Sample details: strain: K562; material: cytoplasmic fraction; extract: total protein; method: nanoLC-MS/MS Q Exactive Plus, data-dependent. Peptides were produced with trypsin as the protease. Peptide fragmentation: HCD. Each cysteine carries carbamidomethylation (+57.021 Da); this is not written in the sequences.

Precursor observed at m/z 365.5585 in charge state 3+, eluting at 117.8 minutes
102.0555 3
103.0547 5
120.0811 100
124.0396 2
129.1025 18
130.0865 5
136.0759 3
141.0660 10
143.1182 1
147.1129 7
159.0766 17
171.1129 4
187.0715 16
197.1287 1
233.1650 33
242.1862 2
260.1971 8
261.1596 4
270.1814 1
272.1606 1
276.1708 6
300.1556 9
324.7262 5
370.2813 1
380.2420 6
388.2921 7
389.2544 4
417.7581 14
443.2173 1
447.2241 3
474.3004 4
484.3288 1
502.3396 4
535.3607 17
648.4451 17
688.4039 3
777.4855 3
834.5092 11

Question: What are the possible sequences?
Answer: FIGELFKLK
Assignment confidence: 99%

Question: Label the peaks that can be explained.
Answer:
y1: 147.1129
y2: 260.1971
y3: 388.2921
y4: 535.3607
y5: 648.4451
y5++: 324.7262
y6: 777.4855
y7: 834.5092
y7++: 417.7581
y8++: 474.3004
b2: 261.1596
b4: 447.2241
y1-H2O: 129.1025
y1-NH3: 130.0865
y2-H2O: 242.1862
y3-H2O: 370.2813
y6-H2O++: 380.2420
a2: 233.1650
int IG-CO: 143.1182
int GE-CO: 159.0766
int IG: 171.1129
int GE: 187.0715
int FK: 276.1708
int IGE: 300.1556
int LFK: 389.2544
int LFKL: 502.3396
imm. E: 102.0555
imm. F: 120.0811

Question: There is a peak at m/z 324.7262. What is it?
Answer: m/z 324.7262: y5++, the last 5 residues (LFKLK), charge 2+.

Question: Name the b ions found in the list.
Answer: b2 and b4.

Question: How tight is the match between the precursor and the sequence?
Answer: The mass error is +0.1 ppm, as the calculated m/z is 365.5585.